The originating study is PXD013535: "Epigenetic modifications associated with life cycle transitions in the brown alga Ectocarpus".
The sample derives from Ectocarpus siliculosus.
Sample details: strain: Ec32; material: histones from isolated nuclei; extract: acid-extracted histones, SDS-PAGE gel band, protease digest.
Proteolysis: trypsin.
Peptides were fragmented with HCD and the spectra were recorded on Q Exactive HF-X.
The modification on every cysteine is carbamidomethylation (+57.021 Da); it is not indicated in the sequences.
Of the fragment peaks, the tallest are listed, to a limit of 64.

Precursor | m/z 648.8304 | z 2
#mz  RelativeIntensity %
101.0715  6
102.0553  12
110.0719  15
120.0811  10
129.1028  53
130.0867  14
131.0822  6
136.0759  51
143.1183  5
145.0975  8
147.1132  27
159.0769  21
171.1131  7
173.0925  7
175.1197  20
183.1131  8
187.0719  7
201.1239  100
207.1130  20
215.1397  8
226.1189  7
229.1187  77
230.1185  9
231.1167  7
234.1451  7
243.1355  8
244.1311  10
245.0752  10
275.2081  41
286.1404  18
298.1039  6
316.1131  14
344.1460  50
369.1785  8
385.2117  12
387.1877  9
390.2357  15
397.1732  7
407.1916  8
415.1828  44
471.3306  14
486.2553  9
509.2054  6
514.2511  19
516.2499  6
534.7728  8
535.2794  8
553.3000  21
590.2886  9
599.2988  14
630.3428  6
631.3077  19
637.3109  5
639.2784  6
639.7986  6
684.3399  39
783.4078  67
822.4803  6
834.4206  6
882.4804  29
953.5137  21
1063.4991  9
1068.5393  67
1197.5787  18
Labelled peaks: 147.1132 [y1+ +K], 275.2081 [y2+ +K], 390.2357 [y3+ +D], 553.3000 [y4+ +Y], 684.3399 [y5+ +M], 783.4078 [y6+ +V], 882.4804 [y7+ +V], 953.5137 [y8+ +A], 1068.5393 [y9+ +D], 534.7728 [y9++], 1197.5787 [y10+ +E], 599.2988 [y10++], 229.1187 [b2+ +VE], 344.1460 [b3+ +D], 415.1828 [b4+ +A], 514.2511 [b5+ +V], 129.1028 [y1-H2O+], 130.0867 [y1-NH3+], 590.2886 [y10-H2O++], 397.1732 [b4-H2O+], 201.1239 [a2+], 387.1877 [a4+], 486.2553 [a5+], 143.1183 [int(AV-CO)], 159.0769 [int(DA-CO)], 171.1131 [int(AV)], 187.0719 [int(DA)], 231.1167 [int(VM)], 244.1311 [int(DK)], 245.0752 [int(ED)], 286.1404 [int(DAV)], 298.1039 [int(EDA-H2O)], 316.1131 [int(EDA)], 385.2117 [int(DAVV)], 407.1916 [int(YDK)], 509.2054 [int(VMYD)], 102.0553 [imm(E)], 136.0759 [imm(Y)], 535.2794 [y9++ 13C]
Proposed peptides:
* VEDAVVMYDKK (secure, 99%)
Formula: C57H93N13O19S
Backbone bonds with an ion: 10 of 10
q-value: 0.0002
From protein: RNA-binding protein, putative (Esi_0208_0011, D7FQT7)
Position in protein: 201-211
Measured neutral mass: 1295.646 Da
Order taken from the database: none